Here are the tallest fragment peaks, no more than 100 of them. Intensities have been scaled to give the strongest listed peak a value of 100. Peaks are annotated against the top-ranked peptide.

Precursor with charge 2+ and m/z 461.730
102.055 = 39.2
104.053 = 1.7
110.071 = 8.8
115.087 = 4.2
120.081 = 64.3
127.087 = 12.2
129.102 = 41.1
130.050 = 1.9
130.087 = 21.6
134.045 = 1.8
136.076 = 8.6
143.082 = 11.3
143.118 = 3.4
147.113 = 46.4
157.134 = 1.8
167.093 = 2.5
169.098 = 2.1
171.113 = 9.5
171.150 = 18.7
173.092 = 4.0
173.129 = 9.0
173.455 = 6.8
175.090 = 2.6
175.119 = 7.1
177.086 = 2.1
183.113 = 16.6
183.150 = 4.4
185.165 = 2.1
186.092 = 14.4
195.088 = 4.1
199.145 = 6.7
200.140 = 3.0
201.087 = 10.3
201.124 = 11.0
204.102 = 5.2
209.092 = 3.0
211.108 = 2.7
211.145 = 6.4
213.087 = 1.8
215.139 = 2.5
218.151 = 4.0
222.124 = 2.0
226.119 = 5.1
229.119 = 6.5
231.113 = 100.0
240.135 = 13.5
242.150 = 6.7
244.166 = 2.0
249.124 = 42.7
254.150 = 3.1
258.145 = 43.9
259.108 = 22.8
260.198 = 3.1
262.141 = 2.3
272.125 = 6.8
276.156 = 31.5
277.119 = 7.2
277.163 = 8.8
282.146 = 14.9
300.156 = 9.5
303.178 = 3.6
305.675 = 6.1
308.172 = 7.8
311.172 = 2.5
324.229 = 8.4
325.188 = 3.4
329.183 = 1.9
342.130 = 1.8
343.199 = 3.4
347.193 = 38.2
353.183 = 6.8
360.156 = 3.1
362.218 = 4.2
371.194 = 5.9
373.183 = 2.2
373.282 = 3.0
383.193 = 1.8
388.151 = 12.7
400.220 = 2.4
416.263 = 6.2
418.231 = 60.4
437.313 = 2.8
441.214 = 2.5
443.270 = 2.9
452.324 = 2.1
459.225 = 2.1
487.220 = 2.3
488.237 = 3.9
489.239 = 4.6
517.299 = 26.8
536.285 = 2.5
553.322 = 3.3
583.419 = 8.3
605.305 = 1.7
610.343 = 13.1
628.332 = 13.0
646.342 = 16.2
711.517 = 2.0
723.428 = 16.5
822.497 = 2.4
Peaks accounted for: 120.081 imm F, 418.231 y4, 147.113 y1, 258.145 y2-H2O, 249.124 a2, 129.102 y1-H2O, 102.055 a1, 347.193 y3, 276.156 y2, 517.299 y5, 259.108 b2-H2O, 130.087 y1-NH3, 646.342 y6, 282.146 internal EVA-H2O, 628.332 y6-H2O, 388.151 b3-H2O, 143.082 internal AA, 201.124 internal EV-CO, 201.087 internal AE, 300.156 internal EVA, 171.113 internal VA, 277.119 b2, 272.125 internal AAE, 242.150 internal VAA, 229.119 internal EV, 371.194 internal EVAA, 115.087 internal AA-CO, 173.092 internal AE-CO, 143.118 internal VA-CO, 211.108 internal EV-H2O, 400.220 y4-H2O, 487.220 b4-H2O, 329.183 y3-H2O
First choice: EFEVAAEK
Confidence: almost certain, 99%
Modified residues: none
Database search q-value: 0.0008
Source protein: Lipoprotein (HMPREF0397_0988, D5RCQ3)
Organism: Fusobacterium nucleatum
Neutral mass: 921.445 Da
Order taken from the database: E1-F2

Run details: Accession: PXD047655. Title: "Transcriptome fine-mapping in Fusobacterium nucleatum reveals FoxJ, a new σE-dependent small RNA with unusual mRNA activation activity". The sample was taken from Fusobacterium nucleatum subsp. nucleatum ATCC 23726. The study maps transcript 5' and 3' ends in Fusobacterium nucleatum and characterises FoxJ, a sigma E-dependent small RNA. Proteomics compared cells overexpressing FoxJ from a plasmid with empty-plasmid controls, by analysis of an excised SDS gel band and by label-free total proteome analysis. Recorded for this sample: strain: ATCC 23726; material: cells; genome: NZ_CP028109.1. Proteolysis was carried out with trypsin. The peptide ions were fragmented by HCD; the mass spectrometer was Orbitrap Fusion.